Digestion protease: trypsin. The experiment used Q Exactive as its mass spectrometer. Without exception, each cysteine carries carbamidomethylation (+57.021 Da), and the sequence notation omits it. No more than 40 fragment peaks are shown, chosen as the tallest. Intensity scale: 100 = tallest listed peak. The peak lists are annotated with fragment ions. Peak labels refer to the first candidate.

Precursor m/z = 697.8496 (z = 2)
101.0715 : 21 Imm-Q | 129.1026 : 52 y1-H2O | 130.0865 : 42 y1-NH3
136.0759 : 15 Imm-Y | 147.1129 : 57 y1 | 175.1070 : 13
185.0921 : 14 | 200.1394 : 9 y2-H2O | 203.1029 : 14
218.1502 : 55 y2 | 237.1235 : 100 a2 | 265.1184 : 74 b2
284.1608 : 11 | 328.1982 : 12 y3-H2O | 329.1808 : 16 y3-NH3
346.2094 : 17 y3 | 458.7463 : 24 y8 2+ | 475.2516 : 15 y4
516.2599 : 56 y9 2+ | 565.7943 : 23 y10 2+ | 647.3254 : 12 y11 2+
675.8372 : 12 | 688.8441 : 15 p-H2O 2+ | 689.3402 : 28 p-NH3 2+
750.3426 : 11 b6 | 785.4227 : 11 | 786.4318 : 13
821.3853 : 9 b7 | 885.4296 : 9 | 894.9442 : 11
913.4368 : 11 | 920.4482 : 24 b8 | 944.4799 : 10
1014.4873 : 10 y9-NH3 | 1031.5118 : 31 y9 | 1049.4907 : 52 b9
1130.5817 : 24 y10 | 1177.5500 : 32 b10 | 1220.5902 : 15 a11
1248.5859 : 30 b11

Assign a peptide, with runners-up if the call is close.
TYVN[+0.9840]RDAVEQAK [fairly high]

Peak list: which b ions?
b2, b6, b7, b8, b9, b10 and b11.